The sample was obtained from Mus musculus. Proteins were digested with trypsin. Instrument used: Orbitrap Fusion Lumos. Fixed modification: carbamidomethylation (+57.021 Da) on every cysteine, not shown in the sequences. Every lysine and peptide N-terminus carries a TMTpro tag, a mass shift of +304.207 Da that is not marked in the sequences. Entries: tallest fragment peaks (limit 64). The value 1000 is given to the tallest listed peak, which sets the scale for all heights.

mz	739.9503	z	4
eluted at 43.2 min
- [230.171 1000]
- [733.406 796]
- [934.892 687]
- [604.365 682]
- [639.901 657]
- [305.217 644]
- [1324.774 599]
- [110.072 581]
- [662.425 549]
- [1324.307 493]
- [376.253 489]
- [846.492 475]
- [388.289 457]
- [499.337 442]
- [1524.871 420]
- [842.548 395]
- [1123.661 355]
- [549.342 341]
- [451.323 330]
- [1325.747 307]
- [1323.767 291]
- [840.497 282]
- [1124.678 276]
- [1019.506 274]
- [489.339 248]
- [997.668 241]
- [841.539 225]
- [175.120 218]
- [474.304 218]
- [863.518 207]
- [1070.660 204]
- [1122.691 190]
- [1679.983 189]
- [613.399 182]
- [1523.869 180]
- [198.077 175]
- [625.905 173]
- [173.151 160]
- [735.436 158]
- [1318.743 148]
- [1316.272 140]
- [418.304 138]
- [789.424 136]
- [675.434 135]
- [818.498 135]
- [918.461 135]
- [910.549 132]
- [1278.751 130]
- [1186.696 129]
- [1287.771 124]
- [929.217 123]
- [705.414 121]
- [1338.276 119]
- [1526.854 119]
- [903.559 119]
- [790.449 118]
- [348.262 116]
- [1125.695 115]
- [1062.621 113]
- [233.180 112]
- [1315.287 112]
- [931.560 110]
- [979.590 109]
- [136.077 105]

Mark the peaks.
733.406 is b4 | 604.365 is b3 | 639.901 is b6^2+ | 305.217 is intact tag | 376.253 is b1 | 846.492 is b5 | 499.337 is y3^2+ | 451.323 is y1 | 489.339 is b2 | 997.668 is y3 | 675.434 is internal EIK | 818.498 is a5 | 705.414 is a4

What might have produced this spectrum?
ALDEIKPLEDLNNKK
Match confidence: high
Likely interfering peptide: IMLPTAMHTEAEDVSLR, charge 3, m/z 740.06; its peaks: 175.120 is y1 | 474.304 is y4 | 549.342 is b2 | 662.425 is b3 | 918.461 is y8 | 931.560 is b6 | 1019.506 is y9